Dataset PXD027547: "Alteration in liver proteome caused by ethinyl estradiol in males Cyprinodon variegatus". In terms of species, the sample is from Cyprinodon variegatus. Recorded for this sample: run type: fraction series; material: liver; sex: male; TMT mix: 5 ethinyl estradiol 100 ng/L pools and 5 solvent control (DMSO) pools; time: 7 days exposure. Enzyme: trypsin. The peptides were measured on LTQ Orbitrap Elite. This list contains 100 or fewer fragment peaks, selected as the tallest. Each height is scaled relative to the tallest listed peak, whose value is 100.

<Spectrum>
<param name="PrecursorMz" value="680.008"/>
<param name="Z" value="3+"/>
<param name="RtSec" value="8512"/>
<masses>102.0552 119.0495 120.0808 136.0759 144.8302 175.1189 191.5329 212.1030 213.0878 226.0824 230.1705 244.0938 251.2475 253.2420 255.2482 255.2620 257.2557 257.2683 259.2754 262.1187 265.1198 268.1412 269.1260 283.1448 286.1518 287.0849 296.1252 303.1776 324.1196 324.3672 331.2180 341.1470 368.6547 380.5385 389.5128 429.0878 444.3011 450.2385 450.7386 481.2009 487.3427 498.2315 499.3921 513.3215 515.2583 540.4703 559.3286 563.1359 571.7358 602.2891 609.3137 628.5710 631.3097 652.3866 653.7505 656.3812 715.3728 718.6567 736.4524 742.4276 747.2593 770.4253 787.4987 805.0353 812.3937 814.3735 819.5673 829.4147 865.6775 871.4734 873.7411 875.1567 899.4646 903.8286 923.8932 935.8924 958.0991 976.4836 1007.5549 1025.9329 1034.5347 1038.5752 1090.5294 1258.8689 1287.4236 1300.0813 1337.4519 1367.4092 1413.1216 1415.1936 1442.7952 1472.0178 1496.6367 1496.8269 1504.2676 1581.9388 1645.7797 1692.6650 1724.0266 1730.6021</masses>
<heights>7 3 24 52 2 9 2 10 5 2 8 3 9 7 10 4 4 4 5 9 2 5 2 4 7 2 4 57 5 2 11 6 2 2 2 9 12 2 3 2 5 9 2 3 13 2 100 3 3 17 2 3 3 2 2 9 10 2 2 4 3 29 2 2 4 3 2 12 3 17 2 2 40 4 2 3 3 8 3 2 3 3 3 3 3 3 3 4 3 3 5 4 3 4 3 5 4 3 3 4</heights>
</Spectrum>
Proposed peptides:
1) (tmt)-TLDPNEYFNLSPDQR, 99%
Mods: a TMT 6/10/11-plex tag on the N-terminus
Explained intensity: 67%
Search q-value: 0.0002
Peaks accounted for:
- imm(E), 102.0552
- imm(F), 120.0808
- imm(Y), 136.0759
- y1, 175.1189
- internal-PN, 212.1030
- internal-DP, 213.0878
- internal-NE-H2O, 226.0824
- tag ion, 230.1705
- internal-NE, 244.0938
- internal-FN, 262.1187
- y2-NH3, 286.1518
- y2, 303.1776
- b1, 331.2180
- internal-PNE, 341.1470
- b2, 444.3011
- y4-NH3, 498.2315
- y4, 515.2583
- b3, 559.3286
- y5, 602.2891
- b4, 656.3812
- y6, 715.3728
- a5, 742.4276
- b5, 770.4253
- y7-NH3, 812.3937
- y7, 829.4147
- a6, 871.4734
- b6, 899.4646
- y8, 976.4836